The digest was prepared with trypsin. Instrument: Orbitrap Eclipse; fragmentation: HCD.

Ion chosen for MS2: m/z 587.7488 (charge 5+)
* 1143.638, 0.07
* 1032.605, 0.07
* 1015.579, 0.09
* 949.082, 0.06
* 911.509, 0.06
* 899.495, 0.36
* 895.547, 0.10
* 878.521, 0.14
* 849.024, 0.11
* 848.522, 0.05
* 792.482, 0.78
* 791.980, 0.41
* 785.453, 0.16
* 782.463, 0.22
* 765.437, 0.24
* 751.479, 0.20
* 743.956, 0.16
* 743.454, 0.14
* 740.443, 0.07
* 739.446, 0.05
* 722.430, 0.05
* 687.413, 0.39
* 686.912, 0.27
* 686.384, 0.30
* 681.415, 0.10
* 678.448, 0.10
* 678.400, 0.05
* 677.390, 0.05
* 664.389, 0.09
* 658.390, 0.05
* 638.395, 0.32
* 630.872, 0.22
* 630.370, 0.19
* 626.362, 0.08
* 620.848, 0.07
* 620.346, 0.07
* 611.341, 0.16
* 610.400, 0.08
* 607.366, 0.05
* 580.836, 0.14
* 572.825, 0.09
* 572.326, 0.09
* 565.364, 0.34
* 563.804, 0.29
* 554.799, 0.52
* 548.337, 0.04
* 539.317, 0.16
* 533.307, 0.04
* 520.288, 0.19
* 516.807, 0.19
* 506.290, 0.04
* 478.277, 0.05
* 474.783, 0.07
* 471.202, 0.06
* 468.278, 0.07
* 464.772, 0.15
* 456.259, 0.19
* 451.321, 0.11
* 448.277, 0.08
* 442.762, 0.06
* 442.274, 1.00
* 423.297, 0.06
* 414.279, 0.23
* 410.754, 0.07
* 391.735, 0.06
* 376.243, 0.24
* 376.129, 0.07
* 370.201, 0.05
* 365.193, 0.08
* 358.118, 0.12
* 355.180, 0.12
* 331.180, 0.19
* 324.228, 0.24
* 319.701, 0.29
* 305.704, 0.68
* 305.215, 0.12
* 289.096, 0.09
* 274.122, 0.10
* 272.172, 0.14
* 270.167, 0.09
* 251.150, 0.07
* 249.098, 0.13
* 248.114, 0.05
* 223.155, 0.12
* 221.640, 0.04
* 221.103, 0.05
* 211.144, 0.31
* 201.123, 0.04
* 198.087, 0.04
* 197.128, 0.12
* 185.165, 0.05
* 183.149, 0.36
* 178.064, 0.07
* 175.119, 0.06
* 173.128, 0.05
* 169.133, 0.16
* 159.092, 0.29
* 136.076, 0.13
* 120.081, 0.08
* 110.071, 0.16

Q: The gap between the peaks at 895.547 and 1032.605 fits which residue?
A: Taking the difference yields 137.058, in agreement with histidine (H), residue mass 137.059.

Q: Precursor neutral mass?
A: The value is 2933.708 Da, the product of (m/z − 1.00728) and 5.

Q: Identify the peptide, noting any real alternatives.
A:
1) (tmtpro)-HPVLC(cam)QSLLPILVQHITGPVRPR - confident, 99%

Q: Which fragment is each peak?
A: imm. H = 110.071, internal PV-CO = 169.133, internal SL-CO = 173.128, y1+ = 175.119, internal LP-CO = 183.149, internal PV = 197.128, internal SL = 201.123, internal LP = 211.144, b1++ = 221.640, internal HI-CO = 223.155, internal HI = 251.150, b2++ = 270.167, y2+ = 272.172, internal LC(cam) = 274.122, internal C(cam)Q = 289.096, tag ion = 305.215, b3++ = 319.701, internal LLP = 324.228, internal C(cam)QS-H2O = 358.118, internal VQH = 365.193, internal C(cam)QS = 376.129, b4++ = 376.243, y7++ = 391.735, a1+ = 414.279, internal PILV = 423.297, b1+ = 442.274, y8++ = 448.277, b5++ = 456.259, internal LVQH = 478.277, y9++ = 516.807, b6++ = 520.288, b7-H2O++ = 554.799, b7++ = 563.804, y10-NH3++ = 572.326, y10-NH3++ 13C = 572.825, y10++ = 580.836, y5-NH3+ = 607.366, a3+ = 610.400, b8-H2O++ = 611.341, b8++ = 620.346, b8++ 13C = 620.848, y11++ = 630.370, y11++ 13C = 630.872, b3+ = 638.395, y6-NH3+ = 664.389, y12-NH3++ = 678.400, y6+ = 681.415, y12++ = 686.912, y12++ 13C = 687.413, y13++ = 743.454, y13++ 13C = 743.956, b4+ = 751.479, y7-NH3+ = 765.437, y7+ = 782.463, y14++ = 791.980, y14++ 13C = 792.482, y15++ = 848.522, y8-NH3+ = 878.521, y8+ = 895.547, b5+ = 911.509, y9-NH3+ = 1015.579, y9+ = 1032.605, y10-NH3+ = 1143.638

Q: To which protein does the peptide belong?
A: Myb-binding protein 1A (MYBBP1A, Q9BQG0), residues 1005 to 1027.

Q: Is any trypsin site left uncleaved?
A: Zero missed sites.

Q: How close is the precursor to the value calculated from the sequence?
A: The calculated m/z comes out at 587.7488, for an error of +0.1 ppm.